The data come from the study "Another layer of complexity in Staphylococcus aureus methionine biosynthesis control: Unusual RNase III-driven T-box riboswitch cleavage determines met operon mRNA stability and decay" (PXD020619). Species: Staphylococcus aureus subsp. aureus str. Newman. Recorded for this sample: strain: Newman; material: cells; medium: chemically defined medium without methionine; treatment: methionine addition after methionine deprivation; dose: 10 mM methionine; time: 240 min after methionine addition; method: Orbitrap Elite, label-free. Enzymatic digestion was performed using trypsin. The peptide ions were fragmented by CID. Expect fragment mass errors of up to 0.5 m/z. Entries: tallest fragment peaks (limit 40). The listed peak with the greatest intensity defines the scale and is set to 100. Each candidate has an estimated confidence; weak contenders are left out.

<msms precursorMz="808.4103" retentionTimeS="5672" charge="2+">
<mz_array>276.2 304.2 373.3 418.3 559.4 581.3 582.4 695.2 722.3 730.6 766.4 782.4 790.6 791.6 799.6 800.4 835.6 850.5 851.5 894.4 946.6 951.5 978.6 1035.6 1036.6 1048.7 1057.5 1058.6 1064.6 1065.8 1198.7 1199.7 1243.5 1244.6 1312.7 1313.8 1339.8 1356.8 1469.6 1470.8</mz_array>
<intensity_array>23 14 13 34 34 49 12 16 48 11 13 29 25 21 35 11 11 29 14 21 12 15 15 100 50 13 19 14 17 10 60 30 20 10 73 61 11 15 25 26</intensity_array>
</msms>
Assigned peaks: 373.3 = y3, 559.4 = y5, 722.3 = y6, 850.5 = y7, 978.6 = y8, 1035.6 = y9, 1198.7 = y10, 1312.7 = y11, 730.6 = y12(2+), 304.2 = b2, 418.3 = b3, 581.3 = b4, 766.4 = b6, 894.4 = b7, 1057.5 = b8, 1243.5 = b10, 1356.8 = b11, 276.2 = a2, 799.6 = precursor-H2O(2+), 582.4 = b4 M+1, 851.5 = y7 M+1, 1036.6 = y9 M+1, 1058.6 = b8 M+1, 1199.7 = y10 M+1, 1244.6 = b10 M+1, 1313.8 = y11 M+1
Suggested sequence: [Carbamidomethyl]-VFNYGQQYGELIK [very likely]
PTMs: carbamidomethylation on the N-terminus
Precursor error: +1.1 ppm
Intensity explained: 77%
Protein: Uncharacterized protein SAV1226 (SAV1226, Q99UP2)
Residues: 291-303
Precursor neutral mass: 1614.806 Da